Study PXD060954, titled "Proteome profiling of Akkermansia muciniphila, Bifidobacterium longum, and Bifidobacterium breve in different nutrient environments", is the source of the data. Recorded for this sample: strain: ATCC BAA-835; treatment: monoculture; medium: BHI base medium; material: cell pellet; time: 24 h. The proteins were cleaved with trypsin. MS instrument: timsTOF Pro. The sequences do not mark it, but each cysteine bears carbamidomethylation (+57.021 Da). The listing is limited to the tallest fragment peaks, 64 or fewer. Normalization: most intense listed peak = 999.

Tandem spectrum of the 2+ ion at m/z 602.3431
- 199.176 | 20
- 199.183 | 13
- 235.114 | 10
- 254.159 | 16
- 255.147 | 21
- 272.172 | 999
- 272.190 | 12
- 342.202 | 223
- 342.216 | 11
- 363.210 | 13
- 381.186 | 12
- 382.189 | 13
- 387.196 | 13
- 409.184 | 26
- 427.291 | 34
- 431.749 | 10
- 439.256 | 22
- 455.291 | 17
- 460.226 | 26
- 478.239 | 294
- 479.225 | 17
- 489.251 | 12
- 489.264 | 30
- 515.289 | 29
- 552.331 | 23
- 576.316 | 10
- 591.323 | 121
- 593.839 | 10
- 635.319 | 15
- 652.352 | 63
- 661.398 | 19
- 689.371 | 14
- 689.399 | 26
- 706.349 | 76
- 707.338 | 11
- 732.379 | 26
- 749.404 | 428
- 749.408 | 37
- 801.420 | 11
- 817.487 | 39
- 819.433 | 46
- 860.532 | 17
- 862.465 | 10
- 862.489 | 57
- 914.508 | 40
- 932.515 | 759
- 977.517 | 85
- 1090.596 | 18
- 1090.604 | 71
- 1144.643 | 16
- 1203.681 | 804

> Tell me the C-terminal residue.
Arginine [R].

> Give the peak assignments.
199.183 is a2, 254.159 is y2-18, 255.147 is y2-17, 272.172 is y2, 342.202 is b3, 381.186 is int HKD, 387.196 is y3, 427.291 is a4, 431.749 is y7^2, 439.256 is int LDLP, 455.291 is b4, 478.239 is int PHKD, 489.264 is y8^2, 515.289 is y4, 552.331 is b5, 593.839 is prec-17^2, 635.319 is y5-17, 652.352 is y5, 661.398 is a6, 689.399 is b6, 732.379 is y6-17, 749.404 is y6, 817.487 is b7, 862.489 is y7, 914.508 is b8-18, 932.515 is b8, 977.517 is y8, 1090.604 is y9, 1203.681 is prec

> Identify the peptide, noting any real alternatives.
ILDLPHKDPR
Chance of being right: 0.99

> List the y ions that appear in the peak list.
y2, y3, y4, y5, y6, y7, y8 and y9.

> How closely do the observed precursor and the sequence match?
The calculated m/z comes out at 602.3459, for an error of -4.6 ppm.

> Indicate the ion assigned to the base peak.
m/z 272.172 is due to y2, that is, the last 2 residues (PR), charge 1+.

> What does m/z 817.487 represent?
At m/z 817.487 the ion is b7, which denotes the first 7 residues (ILDLPHK), charge 1+.